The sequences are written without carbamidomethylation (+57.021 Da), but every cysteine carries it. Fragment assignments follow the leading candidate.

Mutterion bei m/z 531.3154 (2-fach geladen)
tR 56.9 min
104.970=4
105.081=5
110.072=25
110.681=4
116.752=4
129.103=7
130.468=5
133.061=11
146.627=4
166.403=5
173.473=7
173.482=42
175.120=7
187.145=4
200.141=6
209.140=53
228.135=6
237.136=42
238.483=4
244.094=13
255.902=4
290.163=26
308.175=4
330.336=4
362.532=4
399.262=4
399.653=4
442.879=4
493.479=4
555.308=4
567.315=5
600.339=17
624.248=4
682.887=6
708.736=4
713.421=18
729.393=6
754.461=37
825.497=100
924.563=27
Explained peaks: 175.120 (y1+), 754.461 (y7+), 825.497 (y8+), 924.563 (y9+), 237.136 (b2+), 308.175 (b3+), 290.163 (b3-H2O+), 209.140 (a2+), 200.141 (int VQ-CO), 228.135 (int VQ), 110.072 (imm(H))
Best candidate: HVAPVQALAR, 90%
Chemical formula: C47H80N16O12
Calculated monoisotopic mass: 1060.6142 Da
Share of listed intensity explained: 61%
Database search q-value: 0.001
Observed mass: 1060.616 Da
Residues the ladder does not order: P4-A9

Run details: Sampled organism(s): Nitratidesulfovibrio vulgaris str. Hildenborough. Sample details: strain: Hildenborough DSM 644; material: whole cell pellet; treatment: no sulfamethoxazole; dose: 0 µM; medium: hydrogen, acetate, sulfate; time: day 31, late stationary phase; extract: tryptic digest of crude extract. The protease here was trypsin. Acquisition: HCD on Orbitrap Fusion.